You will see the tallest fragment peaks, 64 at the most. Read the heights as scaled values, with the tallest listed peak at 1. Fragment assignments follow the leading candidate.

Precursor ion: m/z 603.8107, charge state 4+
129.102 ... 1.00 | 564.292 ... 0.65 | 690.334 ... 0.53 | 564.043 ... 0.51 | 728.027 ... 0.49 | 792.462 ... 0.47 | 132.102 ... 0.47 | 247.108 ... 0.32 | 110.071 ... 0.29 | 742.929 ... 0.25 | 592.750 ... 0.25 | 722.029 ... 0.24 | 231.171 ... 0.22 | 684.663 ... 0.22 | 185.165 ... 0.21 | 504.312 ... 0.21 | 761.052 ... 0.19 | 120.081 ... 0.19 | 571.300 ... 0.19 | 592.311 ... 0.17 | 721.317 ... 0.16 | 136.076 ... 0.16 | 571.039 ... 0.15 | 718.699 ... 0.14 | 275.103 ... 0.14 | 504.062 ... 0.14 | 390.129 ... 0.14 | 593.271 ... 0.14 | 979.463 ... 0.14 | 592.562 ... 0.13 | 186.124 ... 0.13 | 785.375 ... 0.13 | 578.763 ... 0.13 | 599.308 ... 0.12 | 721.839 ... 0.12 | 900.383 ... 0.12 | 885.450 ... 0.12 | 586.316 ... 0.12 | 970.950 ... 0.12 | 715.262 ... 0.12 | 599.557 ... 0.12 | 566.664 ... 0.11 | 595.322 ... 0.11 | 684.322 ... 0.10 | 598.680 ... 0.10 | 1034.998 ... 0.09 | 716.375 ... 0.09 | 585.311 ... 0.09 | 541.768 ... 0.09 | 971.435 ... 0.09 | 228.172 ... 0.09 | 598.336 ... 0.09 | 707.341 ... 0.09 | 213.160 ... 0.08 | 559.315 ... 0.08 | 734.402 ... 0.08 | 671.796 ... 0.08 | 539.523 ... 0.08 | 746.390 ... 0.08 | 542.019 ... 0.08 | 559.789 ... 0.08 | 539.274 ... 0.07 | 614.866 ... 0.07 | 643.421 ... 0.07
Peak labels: 132.102 is y(1) +I | 231.171 is y(2) +V | 643.421 is y(6) | 614.866 is y(12)++ | 566.664 is y(16)+++ | 275.103 is b(2) +[Gln->pyro-Glu]-QY | 390.129 is b(3) +D | 715.262 is b(6) +STH | 900.383 is b(8) +GK | 671.796 is b(12)++ | 785.375 is b(14)++ +VK | 970.950 is b(18)++ | 1034.998 is b(19)++ +K | 690.334 is b(19)+++ | 728.027 is b(20)+++ +L | 761.052 is b(21)+++ +V | 213.160 is y(2)-H2O | 247.108 is a(2) | 599.308 is precursor-H2O++++ | 599.557 is precursor-NH3++++ | 110.071 is immonium H | 120.081 is immonium F | 136.076 is immonium Y
Putative peptide: [Gln->pyro-Glu]-QYDSTHGKFHGTVKAENGKLVI
Match confidence: 99%
Modified residues: cyclisation to pyroglutamate on the N-terminus; Chemical formula: C108H166N30O33; Matched intensity: 37%; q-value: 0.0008; Protein's organism: Homo sapiens; Precursor neutral mass: 2411.214 Da; Stretches of unproven order: Q1-Y2, S4-H6, G7-K8, F9-H10, G11-T12, V13-K14, A15-E16, N17-G18

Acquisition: Species in the dataset: Escherichia coli and Homo sapiens. Conditions of this sample: strain: A549; material: cells. Take into account that no protease digestion was applied to these peptides. These are HCD spectra acquired on Orbitrap Exploris 480.